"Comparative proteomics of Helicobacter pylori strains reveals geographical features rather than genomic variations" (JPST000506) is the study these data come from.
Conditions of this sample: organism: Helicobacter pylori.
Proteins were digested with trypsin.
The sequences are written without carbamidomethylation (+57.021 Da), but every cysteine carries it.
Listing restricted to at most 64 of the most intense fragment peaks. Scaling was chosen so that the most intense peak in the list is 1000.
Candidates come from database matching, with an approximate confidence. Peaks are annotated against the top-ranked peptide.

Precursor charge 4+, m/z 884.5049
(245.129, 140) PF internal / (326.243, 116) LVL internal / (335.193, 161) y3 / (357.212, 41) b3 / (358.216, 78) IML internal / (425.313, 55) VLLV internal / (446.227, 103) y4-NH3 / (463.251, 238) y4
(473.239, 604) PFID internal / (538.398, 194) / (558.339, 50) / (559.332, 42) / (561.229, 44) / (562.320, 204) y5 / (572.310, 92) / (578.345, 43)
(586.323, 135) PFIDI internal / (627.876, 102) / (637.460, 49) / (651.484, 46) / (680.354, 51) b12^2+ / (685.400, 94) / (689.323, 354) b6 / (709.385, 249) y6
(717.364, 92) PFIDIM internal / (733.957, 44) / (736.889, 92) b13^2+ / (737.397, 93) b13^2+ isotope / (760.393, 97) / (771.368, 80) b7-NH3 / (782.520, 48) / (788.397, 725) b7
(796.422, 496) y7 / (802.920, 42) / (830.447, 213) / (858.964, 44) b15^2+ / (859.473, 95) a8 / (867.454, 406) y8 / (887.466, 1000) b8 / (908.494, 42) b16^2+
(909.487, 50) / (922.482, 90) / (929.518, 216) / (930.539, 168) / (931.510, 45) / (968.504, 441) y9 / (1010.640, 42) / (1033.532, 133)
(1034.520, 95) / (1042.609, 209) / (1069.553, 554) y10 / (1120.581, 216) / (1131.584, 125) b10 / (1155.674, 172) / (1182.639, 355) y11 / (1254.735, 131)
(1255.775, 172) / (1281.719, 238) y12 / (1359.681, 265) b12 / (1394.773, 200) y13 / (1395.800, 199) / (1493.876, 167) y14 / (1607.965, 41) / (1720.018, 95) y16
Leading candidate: KVESMNVVPFIDIMLVLLVIVLTTASFVQTSK 99%
Mods: none; Calculated mass: 3533.9857 Da; Precursor error: +1.4 ppm; Explained intensity: 72%; Bonds covered: 21 of 31; Protein match: Putative biopolymer transport protein ExbD-like 2 (HP_1446, P64101); Residues: 3-34; Species: Helicobacter pylori; Observed mass: 3533.990 Da; Residues the ladder does not order: K1-E3, S4-N6, P9-F10, I11-D12, M14-L15, T30-K32